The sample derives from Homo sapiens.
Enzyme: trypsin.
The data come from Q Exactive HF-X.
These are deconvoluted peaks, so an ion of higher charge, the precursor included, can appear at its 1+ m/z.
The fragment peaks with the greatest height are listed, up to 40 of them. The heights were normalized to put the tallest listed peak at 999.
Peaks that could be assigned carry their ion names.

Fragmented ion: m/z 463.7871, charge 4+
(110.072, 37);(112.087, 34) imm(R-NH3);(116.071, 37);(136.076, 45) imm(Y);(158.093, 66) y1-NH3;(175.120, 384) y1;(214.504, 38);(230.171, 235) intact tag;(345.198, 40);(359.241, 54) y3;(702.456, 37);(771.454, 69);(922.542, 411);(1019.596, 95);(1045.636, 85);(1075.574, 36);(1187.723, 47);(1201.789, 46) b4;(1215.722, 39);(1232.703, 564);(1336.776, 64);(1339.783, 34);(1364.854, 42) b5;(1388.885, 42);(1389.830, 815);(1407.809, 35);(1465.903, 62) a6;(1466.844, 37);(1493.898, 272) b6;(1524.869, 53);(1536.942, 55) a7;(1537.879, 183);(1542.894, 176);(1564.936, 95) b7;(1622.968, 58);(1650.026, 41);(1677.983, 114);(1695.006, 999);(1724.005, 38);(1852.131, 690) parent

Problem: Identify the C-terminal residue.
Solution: Arginine, i.e. R.

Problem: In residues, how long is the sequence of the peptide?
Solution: Length: 9 residues.

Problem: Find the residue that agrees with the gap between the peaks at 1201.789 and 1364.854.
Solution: The residue matching the gap of 163.065 is tyrosine (Y), residue mass 163.063.

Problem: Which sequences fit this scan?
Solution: [TMT6plex]-EK[TMT6plex]QK[TMT6plex]YEALR - 99%

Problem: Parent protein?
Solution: Spliceosome-associated protein CWC27 homolog (CWC27, Q6UX04), residues 363 to 371.

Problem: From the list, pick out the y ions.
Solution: y1 and y3.